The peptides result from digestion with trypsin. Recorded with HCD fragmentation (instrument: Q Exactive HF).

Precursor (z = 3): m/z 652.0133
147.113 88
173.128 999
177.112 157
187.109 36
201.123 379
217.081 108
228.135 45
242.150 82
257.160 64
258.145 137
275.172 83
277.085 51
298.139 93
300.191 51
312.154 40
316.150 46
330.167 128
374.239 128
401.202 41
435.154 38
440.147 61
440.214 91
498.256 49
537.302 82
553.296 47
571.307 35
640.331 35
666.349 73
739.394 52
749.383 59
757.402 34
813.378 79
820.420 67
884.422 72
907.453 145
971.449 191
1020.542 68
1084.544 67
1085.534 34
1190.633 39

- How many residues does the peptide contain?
  18 residues.

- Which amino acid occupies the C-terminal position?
  K (lysine).

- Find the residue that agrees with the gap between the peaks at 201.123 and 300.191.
  Gap 99.068: valine (V), residue mass 99.068.

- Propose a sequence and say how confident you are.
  {"SIVSELAGLLSAM(ox)EYVQK": "very high"}

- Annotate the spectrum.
  173.13 is a2 | 201.12 is b2 | 971.45 is y8 | 907.45 is y8-CH4SO | 258.15 is y2-NH3 | 374.24 is y3 | 330.17 is int(SEL) | 217.08 is int(SE) | 298.14 is int(VSE-H2O) | 147.11 is y1 | 275.17 is y2 | 537.30 is y4 | 242.15 is int(LAG) | 813.38 is y6 | 666.35 is y5 | 884.42 is y7 | 1020.54 is y9-CH4SO | 1084.54 is y9 | 820.42 is y7-CH4SO | 257.16 is y2-H2O | 440.15 is int(M(ox)EY) | 749.38 is y6-CH4SO | 739.39 is b8-H2O | 300.19 is b3 | 277.09 is int(M(ox)E) | 498.26 is b5-H2O | 316.15 is int(VSE) | 228.14 is int(VQ) | 401.20 is int(SELA) | 312.15 is int(SEL-H2O) | 1190.63 is y11-CH4SO | 435.15 is int(SAM(ox)E) | 187.11 is int(VS) | 757.40 is b8